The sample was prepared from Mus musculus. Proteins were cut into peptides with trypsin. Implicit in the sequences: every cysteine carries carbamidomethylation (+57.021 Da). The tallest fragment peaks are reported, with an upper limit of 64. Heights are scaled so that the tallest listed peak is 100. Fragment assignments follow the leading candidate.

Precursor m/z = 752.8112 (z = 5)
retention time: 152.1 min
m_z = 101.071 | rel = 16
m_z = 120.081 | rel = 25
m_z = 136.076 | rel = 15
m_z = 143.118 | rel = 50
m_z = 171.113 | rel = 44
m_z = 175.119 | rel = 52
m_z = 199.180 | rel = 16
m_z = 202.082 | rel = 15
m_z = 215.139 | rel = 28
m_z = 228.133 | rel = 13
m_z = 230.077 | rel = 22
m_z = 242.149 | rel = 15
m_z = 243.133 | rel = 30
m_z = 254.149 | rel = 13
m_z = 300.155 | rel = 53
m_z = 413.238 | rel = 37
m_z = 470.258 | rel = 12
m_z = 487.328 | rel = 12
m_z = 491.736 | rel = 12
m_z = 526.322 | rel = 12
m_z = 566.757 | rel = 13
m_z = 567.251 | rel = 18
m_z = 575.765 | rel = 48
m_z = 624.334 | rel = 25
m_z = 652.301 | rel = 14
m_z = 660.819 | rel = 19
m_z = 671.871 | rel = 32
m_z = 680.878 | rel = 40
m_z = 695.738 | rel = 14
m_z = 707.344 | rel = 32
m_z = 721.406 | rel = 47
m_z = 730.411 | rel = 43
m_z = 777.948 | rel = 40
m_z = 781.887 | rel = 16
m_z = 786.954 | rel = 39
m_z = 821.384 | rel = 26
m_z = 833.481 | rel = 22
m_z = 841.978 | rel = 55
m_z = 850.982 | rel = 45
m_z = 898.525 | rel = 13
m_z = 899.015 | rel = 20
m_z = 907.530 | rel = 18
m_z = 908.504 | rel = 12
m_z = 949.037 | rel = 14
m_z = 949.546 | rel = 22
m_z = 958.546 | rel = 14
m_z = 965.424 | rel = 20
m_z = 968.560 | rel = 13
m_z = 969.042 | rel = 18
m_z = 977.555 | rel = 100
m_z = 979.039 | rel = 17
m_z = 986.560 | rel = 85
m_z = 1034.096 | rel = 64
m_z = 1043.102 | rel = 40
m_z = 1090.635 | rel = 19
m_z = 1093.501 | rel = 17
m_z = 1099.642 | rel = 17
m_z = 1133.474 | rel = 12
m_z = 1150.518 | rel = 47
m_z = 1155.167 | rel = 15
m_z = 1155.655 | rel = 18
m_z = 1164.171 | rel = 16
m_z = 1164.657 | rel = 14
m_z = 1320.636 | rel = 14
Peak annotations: 175.119 y1 | 624.334 y10++ | 680.878 y11++ | 730.411 y12++ | 786.954 y13++ | 850.982 y14++ | 907.530 y15++ | 986.560 y17++ | 1043.102 y18++ | 695.738 y18+++ | 1099.642 y19++ | 1164.171 y20++ | 230.077 b2 | 707.344 b7 | 821.384 b8 | 1093.501 b11 | 1150.518 b12 | 575.765 b12++ | 1320.636 b14 | 660.819 b14++ | 781.887 b16++ | 671.871 y11-H2O++ | 721.406 y12-H2O++ | 777.948 y13-H2O++ | 841.978 y14-H2O++ | 898.525 y15-H2O++ | 899.015 y15-NH3++ | 949.037 y16-H2O++ | 949.546 y16-NH3++ | 977.555 y17-H2O++ | 1034.096 y18-H2O++ | 1090.635 y19-H2O++ | 1155.167 y20-H2O++ | 1155.655 y20-NH3++ | 566.757 b12-H2O++ | 567.251 b12-NH3++ | 652.301 b14-NH3++ | 202.082 a2 | 143.118 internal GL-CO | 171.113 internal GL | 215.139 internal TL | 228.133 internal GLG | 242.149 internal LQ | 243.133 internal IE | 300.155 internal DLA | 413.238 internal LGIE | 101.071 Imm-Q
Shortlist:
1. NDLAHGVNSGQGLGIEIIGTLQLVLCVLATTDRRR (secure)
PTMs: only the fixed ones
Theoretical neutral mass: 3759.0214 Da
Precursor error: -0.5 ppm
Bonds covered: 17 of 34
Species: Mus musculus
Observed mass: 3759.020 Da